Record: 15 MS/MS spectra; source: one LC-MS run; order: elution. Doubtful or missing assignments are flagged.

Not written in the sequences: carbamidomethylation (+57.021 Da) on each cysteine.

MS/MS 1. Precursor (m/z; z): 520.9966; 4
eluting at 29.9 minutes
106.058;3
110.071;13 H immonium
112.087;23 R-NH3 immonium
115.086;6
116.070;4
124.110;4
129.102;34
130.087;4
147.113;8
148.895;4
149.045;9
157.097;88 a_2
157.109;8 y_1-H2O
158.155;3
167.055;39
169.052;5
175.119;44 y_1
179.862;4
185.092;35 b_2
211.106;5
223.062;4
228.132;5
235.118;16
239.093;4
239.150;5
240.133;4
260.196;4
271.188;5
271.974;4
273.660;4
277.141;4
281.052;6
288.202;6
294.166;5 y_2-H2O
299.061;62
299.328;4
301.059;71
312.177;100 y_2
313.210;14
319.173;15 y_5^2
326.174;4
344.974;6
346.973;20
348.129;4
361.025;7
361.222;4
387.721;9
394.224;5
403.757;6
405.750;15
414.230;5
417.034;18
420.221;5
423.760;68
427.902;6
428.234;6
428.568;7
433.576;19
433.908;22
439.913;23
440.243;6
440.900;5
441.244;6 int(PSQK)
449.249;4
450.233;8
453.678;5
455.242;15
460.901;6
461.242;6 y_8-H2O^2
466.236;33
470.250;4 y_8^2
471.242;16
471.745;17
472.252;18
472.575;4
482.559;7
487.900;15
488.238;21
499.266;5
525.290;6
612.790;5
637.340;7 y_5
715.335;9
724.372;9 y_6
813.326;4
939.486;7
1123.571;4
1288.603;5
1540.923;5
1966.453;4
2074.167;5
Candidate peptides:
#1 SPPSQKS[Phospho]PHDSKSPLDHR selected as M+1, 0.60
#2 SPPS[Phospho]QKSPHDSKSPLDHR selected as M+1, 0.20
The peaks do not settle the modification site.

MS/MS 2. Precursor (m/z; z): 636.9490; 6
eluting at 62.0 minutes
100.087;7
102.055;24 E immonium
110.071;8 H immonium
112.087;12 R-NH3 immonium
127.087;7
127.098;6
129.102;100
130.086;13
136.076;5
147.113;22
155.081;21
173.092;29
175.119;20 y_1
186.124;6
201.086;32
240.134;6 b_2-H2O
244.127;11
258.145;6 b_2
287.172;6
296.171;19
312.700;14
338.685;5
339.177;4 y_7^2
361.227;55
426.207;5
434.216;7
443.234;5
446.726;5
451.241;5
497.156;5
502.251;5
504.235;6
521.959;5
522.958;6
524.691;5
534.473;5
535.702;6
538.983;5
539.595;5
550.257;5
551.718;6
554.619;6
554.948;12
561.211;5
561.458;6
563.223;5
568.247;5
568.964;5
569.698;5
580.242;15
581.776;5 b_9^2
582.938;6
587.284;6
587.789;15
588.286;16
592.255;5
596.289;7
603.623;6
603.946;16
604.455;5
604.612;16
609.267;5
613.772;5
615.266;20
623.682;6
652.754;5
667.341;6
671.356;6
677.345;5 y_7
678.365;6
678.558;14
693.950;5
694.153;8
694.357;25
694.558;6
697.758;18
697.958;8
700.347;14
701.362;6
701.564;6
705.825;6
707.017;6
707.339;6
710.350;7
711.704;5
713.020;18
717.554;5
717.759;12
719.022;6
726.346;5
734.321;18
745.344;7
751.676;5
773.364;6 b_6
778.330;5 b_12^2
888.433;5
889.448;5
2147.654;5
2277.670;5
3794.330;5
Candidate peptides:
#1 KEKEEEELFPES[Phospho]ERPEMLSEQ[Deamidated]EHMSISGSSAR, 0.20
#2 KEKEEEELFPES[Phospho]ERPEMLSEQEHMSISGSSAR selected as M+1, 0.15
#3 KEKEEEELFPESERPEMLSEQEHMS[Phospho]ISGSSAR selected as M+1, 0.05
#4 KEKEEEELFPESERPEMLS[Phospho]EQEHMSISGSSAR selected as M+1, 0.05

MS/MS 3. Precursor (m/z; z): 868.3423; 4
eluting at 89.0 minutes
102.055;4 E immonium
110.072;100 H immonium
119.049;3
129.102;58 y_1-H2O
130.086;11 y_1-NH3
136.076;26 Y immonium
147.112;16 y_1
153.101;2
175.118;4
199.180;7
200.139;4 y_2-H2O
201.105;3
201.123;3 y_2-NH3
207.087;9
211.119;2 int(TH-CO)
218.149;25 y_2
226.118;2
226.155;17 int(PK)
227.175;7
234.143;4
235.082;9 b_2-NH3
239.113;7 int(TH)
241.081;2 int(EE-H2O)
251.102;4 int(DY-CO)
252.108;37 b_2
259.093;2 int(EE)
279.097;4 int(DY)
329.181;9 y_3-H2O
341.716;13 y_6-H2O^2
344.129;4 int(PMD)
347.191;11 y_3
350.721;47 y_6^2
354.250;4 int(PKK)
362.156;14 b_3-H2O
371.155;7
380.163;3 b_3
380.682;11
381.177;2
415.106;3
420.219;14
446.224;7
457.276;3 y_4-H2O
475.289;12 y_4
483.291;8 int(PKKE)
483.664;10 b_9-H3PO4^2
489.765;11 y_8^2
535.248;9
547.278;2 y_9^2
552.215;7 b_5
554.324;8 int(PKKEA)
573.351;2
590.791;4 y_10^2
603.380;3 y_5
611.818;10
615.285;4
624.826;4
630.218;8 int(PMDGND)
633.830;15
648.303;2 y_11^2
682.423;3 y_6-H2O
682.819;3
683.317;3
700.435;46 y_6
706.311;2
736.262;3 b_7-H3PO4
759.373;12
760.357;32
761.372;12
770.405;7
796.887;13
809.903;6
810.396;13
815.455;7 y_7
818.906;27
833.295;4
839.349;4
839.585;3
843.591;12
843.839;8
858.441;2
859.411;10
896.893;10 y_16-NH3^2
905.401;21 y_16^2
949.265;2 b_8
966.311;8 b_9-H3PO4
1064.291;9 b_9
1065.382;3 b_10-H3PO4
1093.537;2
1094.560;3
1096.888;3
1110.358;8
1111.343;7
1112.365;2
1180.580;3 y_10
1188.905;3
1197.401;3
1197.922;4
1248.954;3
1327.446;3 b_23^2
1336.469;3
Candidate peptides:
#1 HNQGDS[Phospho]DDDVEETHPMDGNDSDYDPKKEAK selected as M+2, 0.99

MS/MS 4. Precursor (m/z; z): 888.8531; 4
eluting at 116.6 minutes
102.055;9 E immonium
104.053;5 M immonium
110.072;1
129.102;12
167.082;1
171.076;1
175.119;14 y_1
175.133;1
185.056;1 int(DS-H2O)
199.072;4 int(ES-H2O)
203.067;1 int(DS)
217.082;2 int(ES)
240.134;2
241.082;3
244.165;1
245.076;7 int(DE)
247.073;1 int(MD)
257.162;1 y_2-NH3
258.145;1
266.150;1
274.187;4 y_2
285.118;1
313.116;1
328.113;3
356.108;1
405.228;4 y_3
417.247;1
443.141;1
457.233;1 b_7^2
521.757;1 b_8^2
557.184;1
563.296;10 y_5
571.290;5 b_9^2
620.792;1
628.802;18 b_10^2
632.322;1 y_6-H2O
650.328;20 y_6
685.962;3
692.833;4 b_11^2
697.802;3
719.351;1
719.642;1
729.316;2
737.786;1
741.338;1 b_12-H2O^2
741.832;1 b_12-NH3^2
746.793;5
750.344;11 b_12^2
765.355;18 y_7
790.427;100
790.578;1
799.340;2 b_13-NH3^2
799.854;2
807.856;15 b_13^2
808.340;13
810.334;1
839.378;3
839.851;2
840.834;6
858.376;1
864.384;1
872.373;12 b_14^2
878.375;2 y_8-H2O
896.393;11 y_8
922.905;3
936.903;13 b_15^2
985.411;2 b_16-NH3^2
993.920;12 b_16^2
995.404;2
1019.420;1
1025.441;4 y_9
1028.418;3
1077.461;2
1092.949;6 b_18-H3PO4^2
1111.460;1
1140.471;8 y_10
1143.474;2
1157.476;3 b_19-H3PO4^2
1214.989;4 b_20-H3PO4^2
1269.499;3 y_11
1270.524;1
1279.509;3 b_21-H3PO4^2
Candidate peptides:
#1 RQESQQREVDQDDEENS[Phospho]EEDEMDSGTMVR selected as M+1, 0.99

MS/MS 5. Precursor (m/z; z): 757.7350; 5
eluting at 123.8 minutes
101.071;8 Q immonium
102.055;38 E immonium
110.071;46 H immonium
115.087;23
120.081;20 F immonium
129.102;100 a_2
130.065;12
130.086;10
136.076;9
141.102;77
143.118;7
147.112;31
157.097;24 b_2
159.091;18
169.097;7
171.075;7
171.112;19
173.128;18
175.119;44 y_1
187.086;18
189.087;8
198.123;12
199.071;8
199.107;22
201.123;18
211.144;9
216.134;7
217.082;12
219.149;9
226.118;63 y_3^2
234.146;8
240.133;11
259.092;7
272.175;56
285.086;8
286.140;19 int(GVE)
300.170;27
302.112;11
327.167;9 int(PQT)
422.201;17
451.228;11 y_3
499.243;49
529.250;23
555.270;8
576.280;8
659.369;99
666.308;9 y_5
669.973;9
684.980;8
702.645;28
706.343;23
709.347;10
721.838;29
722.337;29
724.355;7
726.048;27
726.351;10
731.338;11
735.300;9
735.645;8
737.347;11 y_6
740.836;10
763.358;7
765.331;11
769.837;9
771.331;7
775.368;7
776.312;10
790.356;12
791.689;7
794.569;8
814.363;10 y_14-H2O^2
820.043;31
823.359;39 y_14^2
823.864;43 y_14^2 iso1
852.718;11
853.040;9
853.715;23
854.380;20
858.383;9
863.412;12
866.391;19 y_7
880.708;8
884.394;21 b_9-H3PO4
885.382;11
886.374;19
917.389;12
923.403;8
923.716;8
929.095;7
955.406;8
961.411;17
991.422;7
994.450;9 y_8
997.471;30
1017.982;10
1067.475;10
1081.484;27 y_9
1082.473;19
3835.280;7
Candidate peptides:
#1 VGVEASEET[Phospho]PQTSSSSARPGTPSDHQSQEASQFER selected as M+1, 0.15
#2 VGVEASEETPQTS[Phospho]SSSARPGTPSDHQSQEASQFER selected as M+1, 0.15
#3 VGVEAS[Phospho]EETPQTSSSSARPGTPSDHQSQEASQFER selected as M+1, 0.10
#4 VGVEASEETPQTSS[Phospho]SSARPGTPSDHQSQEASQFER selected as M+1, 0.10
The peaks do not settle the modification site.

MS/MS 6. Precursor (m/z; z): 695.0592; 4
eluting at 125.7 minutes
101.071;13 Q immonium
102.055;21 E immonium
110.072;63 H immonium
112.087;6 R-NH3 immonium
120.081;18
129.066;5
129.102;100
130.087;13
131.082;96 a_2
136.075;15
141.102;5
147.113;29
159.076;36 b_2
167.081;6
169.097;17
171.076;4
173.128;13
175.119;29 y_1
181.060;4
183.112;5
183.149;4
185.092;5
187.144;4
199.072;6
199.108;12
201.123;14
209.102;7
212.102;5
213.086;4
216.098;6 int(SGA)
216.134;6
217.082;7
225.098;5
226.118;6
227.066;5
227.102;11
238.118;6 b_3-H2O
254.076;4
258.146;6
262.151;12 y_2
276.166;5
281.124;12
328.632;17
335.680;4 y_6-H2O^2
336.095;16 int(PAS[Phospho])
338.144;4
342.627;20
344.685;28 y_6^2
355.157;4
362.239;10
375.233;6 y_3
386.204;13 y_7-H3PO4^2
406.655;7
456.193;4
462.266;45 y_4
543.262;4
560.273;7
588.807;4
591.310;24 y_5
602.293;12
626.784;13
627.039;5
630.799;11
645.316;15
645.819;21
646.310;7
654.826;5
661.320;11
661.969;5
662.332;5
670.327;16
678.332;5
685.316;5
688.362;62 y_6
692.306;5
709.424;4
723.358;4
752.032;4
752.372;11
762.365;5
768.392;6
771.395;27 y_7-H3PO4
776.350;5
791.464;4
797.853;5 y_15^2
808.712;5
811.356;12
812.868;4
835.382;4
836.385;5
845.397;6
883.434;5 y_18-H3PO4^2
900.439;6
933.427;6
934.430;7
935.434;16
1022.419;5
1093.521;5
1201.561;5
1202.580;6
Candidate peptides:
#1 SAPAS[Phospho]PNHAGVLSAHSSGAQT[Phospho]PESLSR selected as M+1, 0.50
#2 SAPASPNHAGVLS[Phospho]AHSSGAQT[Phospho]PESLSR selected as M+1, 0.10
#3 SAPAS[Phospho]PNHAGVLS[Phospho]AHSSGAQTPESLSR selected as M+1, 0.05
#4 SAPAS[Phospho]PNHAGVLSAHS[Phospho]SGAQTPESLSR selected as M+1, 0.05
The peaks do not settle the modification site.

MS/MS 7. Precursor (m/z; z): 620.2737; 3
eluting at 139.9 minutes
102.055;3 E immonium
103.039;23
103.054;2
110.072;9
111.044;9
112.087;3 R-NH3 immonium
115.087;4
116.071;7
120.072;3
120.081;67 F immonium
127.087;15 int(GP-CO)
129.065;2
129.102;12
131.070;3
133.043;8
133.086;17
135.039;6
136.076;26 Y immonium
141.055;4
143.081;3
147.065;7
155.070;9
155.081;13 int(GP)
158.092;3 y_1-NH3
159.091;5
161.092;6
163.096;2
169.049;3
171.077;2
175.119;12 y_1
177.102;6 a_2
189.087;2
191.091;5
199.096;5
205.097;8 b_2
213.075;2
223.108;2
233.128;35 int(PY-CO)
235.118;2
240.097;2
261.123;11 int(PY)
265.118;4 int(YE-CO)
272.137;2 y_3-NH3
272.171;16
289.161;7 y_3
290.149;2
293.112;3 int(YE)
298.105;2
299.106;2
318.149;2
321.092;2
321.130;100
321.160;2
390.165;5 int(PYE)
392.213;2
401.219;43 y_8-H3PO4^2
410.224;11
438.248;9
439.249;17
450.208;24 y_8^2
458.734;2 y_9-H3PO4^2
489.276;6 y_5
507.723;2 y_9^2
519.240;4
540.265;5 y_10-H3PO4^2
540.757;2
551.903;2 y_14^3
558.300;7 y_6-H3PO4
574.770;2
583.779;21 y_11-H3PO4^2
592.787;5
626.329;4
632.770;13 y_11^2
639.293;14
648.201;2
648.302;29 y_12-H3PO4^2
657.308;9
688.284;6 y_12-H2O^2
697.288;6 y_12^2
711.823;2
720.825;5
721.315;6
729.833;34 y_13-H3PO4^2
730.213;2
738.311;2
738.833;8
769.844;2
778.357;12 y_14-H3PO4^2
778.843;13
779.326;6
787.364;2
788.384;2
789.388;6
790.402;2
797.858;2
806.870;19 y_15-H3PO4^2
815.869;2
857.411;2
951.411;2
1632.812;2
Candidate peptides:
#1 FGPYESYDSRS[Phospho]SLGGR selected as M+1, 0.50
#2 FGPYESYDS[Phospho]RSSLGGR selected as M+1, 0.35
#3 FGPYESYDSRSS[Phospho]LGGR selected as M+1, 0.05
The peaks do not settle the modification site.

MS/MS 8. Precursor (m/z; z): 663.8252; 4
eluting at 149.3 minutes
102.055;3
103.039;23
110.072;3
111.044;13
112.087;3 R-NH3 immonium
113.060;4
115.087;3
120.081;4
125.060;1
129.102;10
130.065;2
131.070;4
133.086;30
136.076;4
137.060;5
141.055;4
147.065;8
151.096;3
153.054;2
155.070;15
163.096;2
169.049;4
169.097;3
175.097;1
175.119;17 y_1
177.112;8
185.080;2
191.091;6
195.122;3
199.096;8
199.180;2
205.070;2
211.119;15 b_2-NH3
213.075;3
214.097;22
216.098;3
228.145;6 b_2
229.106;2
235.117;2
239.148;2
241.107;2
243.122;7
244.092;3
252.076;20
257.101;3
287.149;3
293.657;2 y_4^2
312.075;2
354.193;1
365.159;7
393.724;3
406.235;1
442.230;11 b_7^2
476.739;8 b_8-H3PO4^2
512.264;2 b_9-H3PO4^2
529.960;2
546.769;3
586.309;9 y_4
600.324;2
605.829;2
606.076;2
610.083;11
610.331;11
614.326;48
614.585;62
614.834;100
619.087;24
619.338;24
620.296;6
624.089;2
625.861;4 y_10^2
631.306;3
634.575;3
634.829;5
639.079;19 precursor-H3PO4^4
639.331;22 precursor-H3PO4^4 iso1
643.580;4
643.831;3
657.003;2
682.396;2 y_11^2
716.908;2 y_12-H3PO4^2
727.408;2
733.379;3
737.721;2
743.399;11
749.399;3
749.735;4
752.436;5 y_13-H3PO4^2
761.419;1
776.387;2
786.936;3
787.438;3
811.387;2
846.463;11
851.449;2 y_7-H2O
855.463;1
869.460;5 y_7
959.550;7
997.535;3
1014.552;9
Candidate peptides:
#1 ARPWTRDS[Phospho]AS[Phospho]LPRKPSVPWQR selected as M+1, 0.85
#2 ARPWT[Phospho]RDSAS[Phospho]LPRKPSVPWQR selected as M+1, 0.05
The peaks do not settle the modification site.

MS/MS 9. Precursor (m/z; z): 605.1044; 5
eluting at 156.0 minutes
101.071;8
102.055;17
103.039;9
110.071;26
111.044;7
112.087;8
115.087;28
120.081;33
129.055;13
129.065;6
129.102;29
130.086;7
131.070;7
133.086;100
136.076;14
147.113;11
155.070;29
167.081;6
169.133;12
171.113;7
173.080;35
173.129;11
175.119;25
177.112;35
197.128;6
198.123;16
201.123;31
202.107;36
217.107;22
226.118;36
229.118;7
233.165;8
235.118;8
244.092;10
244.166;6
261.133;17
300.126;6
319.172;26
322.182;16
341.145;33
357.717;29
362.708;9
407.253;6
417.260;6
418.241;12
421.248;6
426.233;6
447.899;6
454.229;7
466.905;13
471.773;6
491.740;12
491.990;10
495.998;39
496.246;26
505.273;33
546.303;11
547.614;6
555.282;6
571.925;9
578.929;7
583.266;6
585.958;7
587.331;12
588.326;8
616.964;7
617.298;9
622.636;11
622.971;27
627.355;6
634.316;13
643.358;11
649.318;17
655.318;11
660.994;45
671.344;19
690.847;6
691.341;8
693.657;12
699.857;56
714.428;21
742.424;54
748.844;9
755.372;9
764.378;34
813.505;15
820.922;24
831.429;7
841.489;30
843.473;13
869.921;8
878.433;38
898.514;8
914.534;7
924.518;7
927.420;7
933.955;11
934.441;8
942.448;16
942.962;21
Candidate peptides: no peptide assigned

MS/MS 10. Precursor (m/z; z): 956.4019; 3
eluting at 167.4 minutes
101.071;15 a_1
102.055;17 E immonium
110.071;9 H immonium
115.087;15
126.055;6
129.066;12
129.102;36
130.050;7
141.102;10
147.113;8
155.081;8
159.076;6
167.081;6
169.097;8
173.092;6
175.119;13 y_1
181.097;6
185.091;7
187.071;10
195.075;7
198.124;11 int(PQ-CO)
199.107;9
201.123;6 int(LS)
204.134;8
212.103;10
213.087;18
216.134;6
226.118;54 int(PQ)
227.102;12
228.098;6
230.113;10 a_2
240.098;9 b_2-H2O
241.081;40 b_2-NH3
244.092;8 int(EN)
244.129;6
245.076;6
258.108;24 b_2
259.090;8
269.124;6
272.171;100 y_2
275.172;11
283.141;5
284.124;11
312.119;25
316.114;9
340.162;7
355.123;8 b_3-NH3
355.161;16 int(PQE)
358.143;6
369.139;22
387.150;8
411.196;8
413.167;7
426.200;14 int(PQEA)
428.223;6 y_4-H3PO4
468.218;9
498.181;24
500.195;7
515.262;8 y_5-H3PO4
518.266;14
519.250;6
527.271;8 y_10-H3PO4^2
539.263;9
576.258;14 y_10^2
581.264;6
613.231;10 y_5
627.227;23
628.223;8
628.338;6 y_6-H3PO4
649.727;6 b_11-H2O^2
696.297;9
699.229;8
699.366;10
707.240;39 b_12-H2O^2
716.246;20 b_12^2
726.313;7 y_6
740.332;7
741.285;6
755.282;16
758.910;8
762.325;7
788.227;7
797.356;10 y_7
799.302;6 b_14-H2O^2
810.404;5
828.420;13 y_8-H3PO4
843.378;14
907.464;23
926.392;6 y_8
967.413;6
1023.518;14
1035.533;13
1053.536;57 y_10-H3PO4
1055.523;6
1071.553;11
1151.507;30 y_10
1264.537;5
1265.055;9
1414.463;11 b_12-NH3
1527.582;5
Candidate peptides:
#1 QENSNACHEMDDIAVPQEALSSS[Phospho]PR selected as M+2, 0.75
#2 QENSNACHEMDDIAVPQEALSS[Phospho]SPR selected as M+2, 0.10
The peaks do not settle the modification site.

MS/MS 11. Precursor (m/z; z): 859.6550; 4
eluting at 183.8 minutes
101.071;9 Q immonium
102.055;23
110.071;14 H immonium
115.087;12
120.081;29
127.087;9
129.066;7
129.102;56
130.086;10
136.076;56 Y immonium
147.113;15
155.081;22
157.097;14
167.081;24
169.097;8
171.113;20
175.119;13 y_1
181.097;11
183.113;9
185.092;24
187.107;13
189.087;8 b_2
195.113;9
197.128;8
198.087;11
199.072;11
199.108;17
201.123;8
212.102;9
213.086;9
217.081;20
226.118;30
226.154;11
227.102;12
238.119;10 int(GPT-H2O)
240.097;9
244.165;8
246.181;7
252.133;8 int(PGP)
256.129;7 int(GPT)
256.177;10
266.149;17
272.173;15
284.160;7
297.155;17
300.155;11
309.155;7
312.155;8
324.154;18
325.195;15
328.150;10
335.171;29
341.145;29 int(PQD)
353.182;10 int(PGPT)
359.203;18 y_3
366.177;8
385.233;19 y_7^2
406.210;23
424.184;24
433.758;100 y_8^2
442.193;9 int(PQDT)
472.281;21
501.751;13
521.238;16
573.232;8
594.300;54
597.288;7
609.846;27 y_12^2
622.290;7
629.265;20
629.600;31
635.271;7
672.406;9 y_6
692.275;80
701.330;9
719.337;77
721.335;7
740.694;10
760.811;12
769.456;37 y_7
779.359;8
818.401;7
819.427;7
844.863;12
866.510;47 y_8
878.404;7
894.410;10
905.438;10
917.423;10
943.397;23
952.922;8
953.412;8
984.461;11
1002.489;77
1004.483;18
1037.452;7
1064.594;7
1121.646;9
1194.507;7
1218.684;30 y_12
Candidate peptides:
#1 TSS[Phospho]DSALHTSVM[Oxidation]NPSPQDTYPGPTPPSILPSR selected as M+2, 0.25
#2 TSSDS[Phospho]ALHTSVM[Oxidation]NPSPQDTYPGPTPPSILPSR selected as M+2, 0.20
#3 TSSDSALHTS[Phospho]VM[Oxidation]NPSPQDTYPGPTPPSILPSR selected as M+2, 0.15
#4 TSSDSALHTSVM[Oxidation]NPS[Phospho]PQDTYPGPTPPSILPSR selected as M+2, 0.10
The peaks do not settle the modification site.

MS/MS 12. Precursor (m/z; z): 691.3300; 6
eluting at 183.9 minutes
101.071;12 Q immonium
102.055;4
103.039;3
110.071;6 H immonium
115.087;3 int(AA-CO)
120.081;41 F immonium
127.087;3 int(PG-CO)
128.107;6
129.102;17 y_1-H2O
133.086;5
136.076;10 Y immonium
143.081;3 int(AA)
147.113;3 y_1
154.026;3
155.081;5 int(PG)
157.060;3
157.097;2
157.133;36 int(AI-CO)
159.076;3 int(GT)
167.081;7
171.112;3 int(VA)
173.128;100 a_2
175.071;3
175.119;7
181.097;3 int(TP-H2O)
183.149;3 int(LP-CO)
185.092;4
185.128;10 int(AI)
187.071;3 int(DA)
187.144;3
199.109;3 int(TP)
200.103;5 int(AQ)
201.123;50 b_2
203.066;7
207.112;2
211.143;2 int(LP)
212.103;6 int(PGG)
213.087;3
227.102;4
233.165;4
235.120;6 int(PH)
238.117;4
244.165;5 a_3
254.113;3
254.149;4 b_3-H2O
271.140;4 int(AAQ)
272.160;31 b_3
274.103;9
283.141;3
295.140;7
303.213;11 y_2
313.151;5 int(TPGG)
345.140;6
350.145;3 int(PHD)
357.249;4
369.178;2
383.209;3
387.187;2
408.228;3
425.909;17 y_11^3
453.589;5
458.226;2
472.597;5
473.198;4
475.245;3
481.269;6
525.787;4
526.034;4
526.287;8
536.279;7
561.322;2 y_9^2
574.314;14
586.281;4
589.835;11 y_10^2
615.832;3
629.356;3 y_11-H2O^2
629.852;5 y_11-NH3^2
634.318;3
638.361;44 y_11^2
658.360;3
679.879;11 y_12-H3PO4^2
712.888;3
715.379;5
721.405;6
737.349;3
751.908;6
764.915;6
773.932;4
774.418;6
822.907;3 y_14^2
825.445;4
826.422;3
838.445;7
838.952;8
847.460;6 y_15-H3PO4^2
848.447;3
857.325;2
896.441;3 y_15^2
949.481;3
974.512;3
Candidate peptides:
#1 TVAIS[Phospho]DAAQLPHDYCTTPGGTLFSTT[Phospho]PGGTRIIYDRK selected as M+2, 0.35
#2 TVAISDAAQLPHDYCTT[Phospho]PGGTLFSTT[Phospho]PGGTRIIYDRK selected as M+2, 0.25
#3 TVAISDAAQLPHDYCT[Phospho]TPGGTLFSTT[Phospho]PGGTRIIYDRK selected as M+2, 0.05
#4 TVAISDAAQLPHDY[Phospho]CTTPGGTLFSTT[Phospho]PGGTRIIYDRK selected as M+2, 0.05
The peaks do not settle the modification site.

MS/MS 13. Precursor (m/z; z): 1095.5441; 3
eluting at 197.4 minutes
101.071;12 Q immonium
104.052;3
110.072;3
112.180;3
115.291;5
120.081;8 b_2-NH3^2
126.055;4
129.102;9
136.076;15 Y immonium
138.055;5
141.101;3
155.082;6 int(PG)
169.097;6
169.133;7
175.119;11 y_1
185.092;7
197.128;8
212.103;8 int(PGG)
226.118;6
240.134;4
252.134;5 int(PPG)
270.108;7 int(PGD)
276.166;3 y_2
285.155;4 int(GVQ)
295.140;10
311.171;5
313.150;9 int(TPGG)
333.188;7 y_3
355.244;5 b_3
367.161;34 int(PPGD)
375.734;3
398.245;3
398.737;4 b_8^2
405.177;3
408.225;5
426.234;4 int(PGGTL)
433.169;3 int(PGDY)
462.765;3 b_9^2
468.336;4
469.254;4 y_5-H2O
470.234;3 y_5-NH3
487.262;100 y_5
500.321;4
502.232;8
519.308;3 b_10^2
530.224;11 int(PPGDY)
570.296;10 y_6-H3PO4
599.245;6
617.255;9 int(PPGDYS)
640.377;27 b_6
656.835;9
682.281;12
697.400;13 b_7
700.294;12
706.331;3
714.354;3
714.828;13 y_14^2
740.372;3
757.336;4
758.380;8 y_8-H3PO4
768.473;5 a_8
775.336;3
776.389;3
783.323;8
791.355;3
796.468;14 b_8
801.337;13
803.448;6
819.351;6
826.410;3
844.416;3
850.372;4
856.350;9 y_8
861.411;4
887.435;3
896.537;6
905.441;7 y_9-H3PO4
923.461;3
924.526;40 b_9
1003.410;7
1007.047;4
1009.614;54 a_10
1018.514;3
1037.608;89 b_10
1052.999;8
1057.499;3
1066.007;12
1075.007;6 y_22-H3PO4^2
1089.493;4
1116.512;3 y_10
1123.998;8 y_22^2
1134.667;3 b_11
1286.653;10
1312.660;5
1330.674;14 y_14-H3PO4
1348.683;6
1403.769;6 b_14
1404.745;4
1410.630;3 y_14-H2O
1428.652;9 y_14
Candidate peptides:
#1 RVVLGDGVQLPPGDYSTTPGGTLFSTT[Phospho]PGGTR selected as M+1, 0.90
#2 RVVLGDGVQLPPGDYSTTPGGTLFS[Phospho]TTPGGTR selected as M+1, 0.05
The peaks do not settle the modification site.

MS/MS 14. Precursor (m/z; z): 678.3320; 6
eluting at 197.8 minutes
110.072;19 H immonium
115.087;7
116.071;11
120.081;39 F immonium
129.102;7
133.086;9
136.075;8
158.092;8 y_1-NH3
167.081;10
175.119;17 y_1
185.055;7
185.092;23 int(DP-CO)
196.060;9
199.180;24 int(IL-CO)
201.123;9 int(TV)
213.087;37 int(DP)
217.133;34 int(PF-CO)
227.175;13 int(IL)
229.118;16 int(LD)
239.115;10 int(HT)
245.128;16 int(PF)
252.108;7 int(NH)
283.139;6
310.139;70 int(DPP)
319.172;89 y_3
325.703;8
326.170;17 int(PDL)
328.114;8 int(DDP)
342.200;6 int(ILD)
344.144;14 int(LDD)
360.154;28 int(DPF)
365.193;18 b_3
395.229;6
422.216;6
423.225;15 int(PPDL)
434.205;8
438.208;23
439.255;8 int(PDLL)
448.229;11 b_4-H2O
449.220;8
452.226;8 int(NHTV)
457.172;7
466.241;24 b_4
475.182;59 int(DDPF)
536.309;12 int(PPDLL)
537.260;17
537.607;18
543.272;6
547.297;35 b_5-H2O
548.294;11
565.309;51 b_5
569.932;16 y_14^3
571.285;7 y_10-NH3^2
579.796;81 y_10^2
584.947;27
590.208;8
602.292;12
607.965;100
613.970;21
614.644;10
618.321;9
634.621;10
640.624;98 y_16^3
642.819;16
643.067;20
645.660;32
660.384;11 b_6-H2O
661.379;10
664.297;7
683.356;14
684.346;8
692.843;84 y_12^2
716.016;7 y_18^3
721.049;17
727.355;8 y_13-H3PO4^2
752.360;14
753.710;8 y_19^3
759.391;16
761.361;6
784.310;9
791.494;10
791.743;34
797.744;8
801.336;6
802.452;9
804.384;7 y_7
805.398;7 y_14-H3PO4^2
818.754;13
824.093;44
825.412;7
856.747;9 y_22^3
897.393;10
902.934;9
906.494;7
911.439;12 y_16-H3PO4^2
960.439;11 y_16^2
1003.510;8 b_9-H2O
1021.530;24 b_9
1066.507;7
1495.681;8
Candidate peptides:
#1 INHTVILDDPFDDPPDLLIPDRS[Phospho]PEPTREQLDSGR selected as M+2, 0.99

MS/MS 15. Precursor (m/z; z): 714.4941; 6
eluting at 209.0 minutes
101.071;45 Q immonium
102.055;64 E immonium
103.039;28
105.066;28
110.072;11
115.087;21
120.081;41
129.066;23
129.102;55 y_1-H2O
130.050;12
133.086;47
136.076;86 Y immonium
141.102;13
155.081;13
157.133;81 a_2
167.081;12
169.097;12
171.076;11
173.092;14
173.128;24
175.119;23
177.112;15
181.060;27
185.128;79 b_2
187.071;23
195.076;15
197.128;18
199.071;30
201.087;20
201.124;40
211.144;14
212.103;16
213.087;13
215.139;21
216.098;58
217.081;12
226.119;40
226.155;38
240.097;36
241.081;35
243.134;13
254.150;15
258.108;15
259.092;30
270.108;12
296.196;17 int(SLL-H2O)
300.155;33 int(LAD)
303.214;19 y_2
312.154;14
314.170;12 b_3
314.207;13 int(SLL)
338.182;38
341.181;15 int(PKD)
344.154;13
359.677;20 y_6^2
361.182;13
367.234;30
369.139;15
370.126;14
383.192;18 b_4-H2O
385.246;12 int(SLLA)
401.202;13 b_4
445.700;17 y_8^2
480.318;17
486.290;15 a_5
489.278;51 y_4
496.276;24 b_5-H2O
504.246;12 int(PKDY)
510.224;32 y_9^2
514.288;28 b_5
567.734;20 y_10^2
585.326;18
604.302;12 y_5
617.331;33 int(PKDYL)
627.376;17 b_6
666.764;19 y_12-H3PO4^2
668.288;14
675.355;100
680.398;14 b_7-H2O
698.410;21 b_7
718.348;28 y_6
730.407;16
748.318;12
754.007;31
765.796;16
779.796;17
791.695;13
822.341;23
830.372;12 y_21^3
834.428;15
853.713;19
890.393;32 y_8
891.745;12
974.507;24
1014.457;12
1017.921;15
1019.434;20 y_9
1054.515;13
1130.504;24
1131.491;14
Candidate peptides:
#1 LAESLLALS[Phospho]QQEELADLPKDYLLSES[Phospho]EDEGDNDGERK selected as M+2, 0.30
#2 LAESLLALSQQEELADLPKDYLLS[Phospho]ES[Phospho]EDEGDNDGERK selected as M+2, 0.20
#3 LAESLLALS[Phospho]QQEELADLPKDYLLS[Phospho]ESEDEGDNDGERK selected as M+2, 0.10
#4 LAESLLALS[Phospho]QQEELADLPKDY[Phospho]LLSESEDEGDNDGERK selected as M+2, 0.10
The peaks do not settle the modification site.

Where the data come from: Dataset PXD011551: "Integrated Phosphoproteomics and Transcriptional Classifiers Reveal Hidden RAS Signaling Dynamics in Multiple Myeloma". Sample source (organism): Homo sapiens. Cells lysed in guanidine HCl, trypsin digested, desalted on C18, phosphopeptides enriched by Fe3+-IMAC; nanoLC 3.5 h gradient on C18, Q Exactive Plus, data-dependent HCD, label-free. The peptides come from proteins digested with trypsin. The peptide ions were fragmented by HCD; the mass spectrometer was Q Exactive Plus.